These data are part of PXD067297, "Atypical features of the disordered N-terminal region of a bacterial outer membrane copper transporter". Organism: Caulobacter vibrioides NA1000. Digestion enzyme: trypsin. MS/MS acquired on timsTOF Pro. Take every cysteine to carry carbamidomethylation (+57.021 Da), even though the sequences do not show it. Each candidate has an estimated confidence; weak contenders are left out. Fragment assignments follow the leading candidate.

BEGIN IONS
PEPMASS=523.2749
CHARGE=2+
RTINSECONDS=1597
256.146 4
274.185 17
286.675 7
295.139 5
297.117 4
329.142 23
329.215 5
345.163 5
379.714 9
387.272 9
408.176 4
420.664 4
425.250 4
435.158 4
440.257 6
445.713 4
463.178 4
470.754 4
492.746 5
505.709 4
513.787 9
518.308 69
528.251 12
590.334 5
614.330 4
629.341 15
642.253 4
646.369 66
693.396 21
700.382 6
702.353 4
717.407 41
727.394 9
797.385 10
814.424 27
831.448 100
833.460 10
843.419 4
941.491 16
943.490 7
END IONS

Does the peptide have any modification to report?
Negative.

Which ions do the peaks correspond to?
mz,ion
274.19,y2
329.14,b3
387.27,y3
518.31,y4
528.25,b5
629.34,y5-NH3
642.25,b6-NH3
646.37,y5
700.38,y6-NH3
717.41,y6
814.42,y7-NH3
831.45,y7

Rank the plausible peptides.
#1 DVNAQMIVR (99%)

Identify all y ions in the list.
y2, y3, y4, y5, y6 and y7.